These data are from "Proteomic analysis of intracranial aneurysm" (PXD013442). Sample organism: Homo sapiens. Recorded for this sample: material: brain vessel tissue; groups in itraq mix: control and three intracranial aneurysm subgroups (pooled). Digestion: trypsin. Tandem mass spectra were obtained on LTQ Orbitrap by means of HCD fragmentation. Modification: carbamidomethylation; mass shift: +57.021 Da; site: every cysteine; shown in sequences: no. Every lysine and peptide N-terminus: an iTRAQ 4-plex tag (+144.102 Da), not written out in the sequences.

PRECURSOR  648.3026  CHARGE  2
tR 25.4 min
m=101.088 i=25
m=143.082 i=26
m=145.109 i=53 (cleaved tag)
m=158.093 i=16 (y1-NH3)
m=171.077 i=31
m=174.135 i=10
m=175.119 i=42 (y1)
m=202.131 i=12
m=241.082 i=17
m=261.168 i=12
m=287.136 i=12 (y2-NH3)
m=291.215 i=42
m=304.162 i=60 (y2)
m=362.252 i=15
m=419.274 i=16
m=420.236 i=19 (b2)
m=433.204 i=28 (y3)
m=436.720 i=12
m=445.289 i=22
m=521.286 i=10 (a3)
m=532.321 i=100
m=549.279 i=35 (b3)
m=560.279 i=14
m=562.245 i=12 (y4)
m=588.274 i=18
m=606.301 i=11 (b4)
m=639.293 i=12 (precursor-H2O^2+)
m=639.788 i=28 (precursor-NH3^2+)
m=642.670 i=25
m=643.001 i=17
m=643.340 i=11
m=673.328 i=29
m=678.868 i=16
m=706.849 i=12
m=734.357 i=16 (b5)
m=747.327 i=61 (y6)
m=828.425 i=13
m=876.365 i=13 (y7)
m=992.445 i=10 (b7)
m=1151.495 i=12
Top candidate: FQEGQEEER (0.99)
Matched intensity: 46%
Bond coverage: 7 of 8
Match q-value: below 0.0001
From protein: Coagulation factor XIII A chain (F13A1, P00488)
Protein positions: 484-492
Residues the ladder does not order: F1-Q2